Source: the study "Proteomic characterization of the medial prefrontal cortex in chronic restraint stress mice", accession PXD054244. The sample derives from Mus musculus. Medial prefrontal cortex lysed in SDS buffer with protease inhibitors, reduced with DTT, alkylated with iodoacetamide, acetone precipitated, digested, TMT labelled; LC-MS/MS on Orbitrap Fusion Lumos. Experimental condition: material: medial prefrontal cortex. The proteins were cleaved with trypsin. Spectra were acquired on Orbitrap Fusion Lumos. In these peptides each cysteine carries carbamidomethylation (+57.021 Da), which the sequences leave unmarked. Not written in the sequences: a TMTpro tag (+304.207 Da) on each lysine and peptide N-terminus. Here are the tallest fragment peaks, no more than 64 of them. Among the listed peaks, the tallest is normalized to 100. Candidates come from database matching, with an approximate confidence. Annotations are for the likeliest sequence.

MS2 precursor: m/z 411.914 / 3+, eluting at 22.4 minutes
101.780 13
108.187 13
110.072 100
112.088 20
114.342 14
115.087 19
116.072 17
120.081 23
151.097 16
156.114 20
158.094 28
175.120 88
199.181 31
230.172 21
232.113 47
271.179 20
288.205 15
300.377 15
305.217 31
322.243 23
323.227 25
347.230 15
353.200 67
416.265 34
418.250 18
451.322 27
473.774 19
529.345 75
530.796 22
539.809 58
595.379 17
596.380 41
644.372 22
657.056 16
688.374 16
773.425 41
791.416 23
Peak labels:
| m/z | ion |
|---|---|
| 175.120 | y1 +R |
| 288.205 | y2 +I |
| 416.265 | y3 +Q |
| 529.345 | y4 +I |
| 644.372 | y5 +D |
| 773.425 | y6 +E |
| 353.200 | b3^2+ +RED |
| 473.774 | b5^2+ +IQ |
| 158.094 | y1-NH3 |
| 271.179 | y2-NH3 |
| 688.374 | b3-NH3 |
| 112.088 | imm(R-NH3) |
| 305.217 | intact tag |
Leading candidate: REDIQIR
Match confidence: confident, 99%
PTMs: only the fixed ones; Theoretical neutral mass: 1232.7162 Da; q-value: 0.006; Observed mass: 1232.720 Da; Residues whose order the peaks leave open: none